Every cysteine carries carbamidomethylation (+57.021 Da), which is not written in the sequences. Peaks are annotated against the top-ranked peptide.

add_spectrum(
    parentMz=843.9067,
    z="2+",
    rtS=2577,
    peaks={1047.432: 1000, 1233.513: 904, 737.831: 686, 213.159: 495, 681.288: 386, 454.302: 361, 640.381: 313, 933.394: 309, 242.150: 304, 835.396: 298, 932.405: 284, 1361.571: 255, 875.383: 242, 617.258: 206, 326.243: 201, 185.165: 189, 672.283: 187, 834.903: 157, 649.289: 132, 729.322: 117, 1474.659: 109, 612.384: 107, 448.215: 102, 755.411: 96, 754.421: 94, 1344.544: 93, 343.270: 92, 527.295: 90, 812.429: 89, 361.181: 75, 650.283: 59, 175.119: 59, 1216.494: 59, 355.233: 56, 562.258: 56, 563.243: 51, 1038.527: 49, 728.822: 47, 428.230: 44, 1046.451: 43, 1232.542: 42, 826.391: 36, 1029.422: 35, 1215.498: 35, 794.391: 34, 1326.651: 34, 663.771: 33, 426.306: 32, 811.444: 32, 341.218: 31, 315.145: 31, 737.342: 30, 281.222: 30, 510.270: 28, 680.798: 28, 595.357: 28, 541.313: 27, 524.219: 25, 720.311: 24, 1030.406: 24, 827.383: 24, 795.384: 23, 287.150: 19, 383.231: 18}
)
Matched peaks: y1 +R at 175.119, y3 +GE at 361.181, y4 +S at 448.215, y5 +N at 562.258, y6 +S at 649.289, y8 +PE at 875.383, y9 +G at 932.405, y10 +N(deam) at 1047.432, y10++ at 524.219, y11 +W at 1233.513, y11++ at 617.258, y12 +Q at 1361.571, y12++ at 681.288, y13 +I at 1474.659, y13++ at 737.831, b2 +VI at 213.159, b3 +I at 326.243, b4 +Q at 454.302, b5 +W at 640.381, b6 +N(deam) at 755.411, b7 +G at 812.429, b9 +PE at 1038.527, y10-H2O at 1029.422, y10-NH3 at 1030.406, y11-H2O at 1215.498, y11-NH3 at 1216.494, y12-NH3 at 1344.544, y12-H2O++ at 672.283, y13-H2O++ at 728.822, y13-NH3++ at 729.322, a2 at 185.165, a4 at 426.306, a5 at 612.384, parent-H2O++ at 834.903, parent-NH3++ at 835.396, internal IQ at 242.150, internal QW-CO at 287.150, internal QW at 315.145, internal IIQ at 355.233, internal IQW at 428.230, internal IIQW at 541.313
Best match: VIIQWN(deam)GPESNSGER
Confidence in the match: confident, 99%
Modifications: deamidation on N6
Molecular formula: C72H111N21O26
Monoisotopic mass: 1685.8009 Da
Mass error: -1.2 ppm
Explained intensity: 87%
Source protein: Advillin (AVIL, O75366)
Protein positions: 170-184
Organism: Homo sapiens
Residues whose order the peaks leave open: V1-I2, P8-E9, G13-E14

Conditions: Material from Homo sapiens was analysed. Digestion: trypsin. Fragmented by HCD.